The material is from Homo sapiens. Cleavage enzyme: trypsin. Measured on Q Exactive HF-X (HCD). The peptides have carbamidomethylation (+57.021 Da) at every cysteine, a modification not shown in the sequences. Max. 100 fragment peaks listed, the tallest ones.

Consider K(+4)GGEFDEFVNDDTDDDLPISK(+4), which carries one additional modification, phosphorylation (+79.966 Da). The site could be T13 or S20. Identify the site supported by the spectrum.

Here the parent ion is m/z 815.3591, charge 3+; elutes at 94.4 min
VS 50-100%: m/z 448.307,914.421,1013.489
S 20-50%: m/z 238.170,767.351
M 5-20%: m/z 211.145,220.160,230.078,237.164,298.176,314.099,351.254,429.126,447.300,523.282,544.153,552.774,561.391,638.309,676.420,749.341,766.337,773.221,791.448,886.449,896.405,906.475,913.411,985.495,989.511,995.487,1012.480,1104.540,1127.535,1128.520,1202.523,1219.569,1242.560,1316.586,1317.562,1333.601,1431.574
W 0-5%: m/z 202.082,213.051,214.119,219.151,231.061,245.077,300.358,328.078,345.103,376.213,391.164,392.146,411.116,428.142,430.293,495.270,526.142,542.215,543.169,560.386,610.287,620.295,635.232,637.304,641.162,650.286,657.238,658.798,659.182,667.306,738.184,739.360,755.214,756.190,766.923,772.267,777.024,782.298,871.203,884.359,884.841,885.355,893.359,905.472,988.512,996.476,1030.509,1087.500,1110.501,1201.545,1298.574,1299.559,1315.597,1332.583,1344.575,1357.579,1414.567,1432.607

It sits on T13: K(+4)GGEFDEFVNDDT(ph)DDDLPISK(+4). For y2 at 238.170, y4 at 448.307 and y5 at 561.391, T13 gives a match and placement on S20 gives none.

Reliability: 99%
Peak labels: 202.082: ND-CO internal, 211.145: LP internal, 214.119: VN internal, 220.160: y2-H2O, 230.078: ND internal, 231.061: DD internal, 238.170: y2, 245.077: DE internal, 298.176: PIS internal, 345.103: NDD internal, 351.254: y3, 376.213: b4, 391.164: GGEF internal, 392.146: EFD internal, 430.293: y4-H2O, 448.307: y4, 523.282: b5, 552.774: y10-H3PO4(2+), 561.391: y5, 610.287: y11-H3PO4(2+), 620.295: b6-H2O, 638.309: b6, 667.306: y12-H3PO4(2+), 676.420: y6, 739.360: a7, 749.341: b7-H2O, 767.351: b7, 791.448: y7, 884.841: b15(2+), 893.359: b16-H3PO4(2+), 896.405: b8-H2O, 906.475: y8, 914.421: b8, 985.495: a9, 989.511: y9-H3PO4, 995.487: b9-H2O, 1013.489: b9, 1087.500: y9, 1104.540: y10-H3PO4, 1110.501: b10-NH3, 1127.535: b10, 1202.523: y10, 1219.569: y11-H3PO4, 1242.560: b11, 1333.601: y12-H3PO4, 1357.579: b12, 1414.567: y12-NH3, 1431.574: y12